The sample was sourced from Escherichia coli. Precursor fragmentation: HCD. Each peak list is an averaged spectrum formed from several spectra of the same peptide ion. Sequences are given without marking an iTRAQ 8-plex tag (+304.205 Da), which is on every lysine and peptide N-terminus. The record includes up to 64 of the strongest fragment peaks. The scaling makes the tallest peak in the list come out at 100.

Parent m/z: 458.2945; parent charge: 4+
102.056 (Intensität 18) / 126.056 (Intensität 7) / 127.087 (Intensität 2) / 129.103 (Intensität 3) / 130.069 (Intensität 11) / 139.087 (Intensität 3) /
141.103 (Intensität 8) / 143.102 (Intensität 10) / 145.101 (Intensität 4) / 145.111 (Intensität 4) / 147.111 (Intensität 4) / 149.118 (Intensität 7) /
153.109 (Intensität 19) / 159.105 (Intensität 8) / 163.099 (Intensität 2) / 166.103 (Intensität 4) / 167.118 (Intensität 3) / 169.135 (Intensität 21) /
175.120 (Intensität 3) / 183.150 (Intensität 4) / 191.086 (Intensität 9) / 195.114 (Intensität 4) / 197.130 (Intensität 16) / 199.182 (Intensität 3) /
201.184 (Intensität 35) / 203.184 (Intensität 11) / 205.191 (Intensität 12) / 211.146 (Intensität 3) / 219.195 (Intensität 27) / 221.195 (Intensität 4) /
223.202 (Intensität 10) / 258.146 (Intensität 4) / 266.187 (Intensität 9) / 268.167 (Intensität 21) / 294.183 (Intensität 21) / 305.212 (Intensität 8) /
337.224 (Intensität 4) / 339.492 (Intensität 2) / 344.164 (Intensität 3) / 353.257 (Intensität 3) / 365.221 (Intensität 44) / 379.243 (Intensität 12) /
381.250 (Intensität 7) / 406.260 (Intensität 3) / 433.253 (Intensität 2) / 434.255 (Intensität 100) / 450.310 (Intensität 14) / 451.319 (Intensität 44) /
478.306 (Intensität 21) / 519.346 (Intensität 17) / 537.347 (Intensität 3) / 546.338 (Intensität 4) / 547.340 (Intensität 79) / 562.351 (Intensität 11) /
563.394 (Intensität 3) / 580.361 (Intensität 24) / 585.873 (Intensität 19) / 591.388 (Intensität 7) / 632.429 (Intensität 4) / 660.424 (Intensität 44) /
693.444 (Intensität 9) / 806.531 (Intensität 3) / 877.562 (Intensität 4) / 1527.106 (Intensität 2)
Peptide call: ELLPPVALLEK
How sure: confident, 99%
Molecular formula: C72[13C]14H148N18[15N]2O22; Monoisotopic mass: 1829.1487 Da; Cleavages seen: 9 of 10; Source protein: Phospho-2-dehydro-3-deoxyheptonate aldolase, Phe-sensitive (aroG, P0AB91); Position in protein: 15-25
Fragment ions: immonium E 102.06 | int. PP-CO 167.12 | int. PV-CO 169.14 | int. LP-CO 183.15 | int. PP 195.11 | int. PV 197.13 | int. LP 211.15 | int. PVA 268.17 | int. PPV 294.18 | whole tag 305.21 | int. PPVA 365.22 | int. PVAL 381.25 | a1 406.26 | b1 434.26 | y1 451.32 | int. PPVAL 478.31 | a2 519.35 | y7(2+) 537.35 | b2 547.34 | y2-H2O 562.35 | y2 580.36 | y8(2+) 585.87 | int. PPVALL 591.39 | a3 632.43 | b3 660.42 | y3 693.44 | y4 806.53 | y5 877.56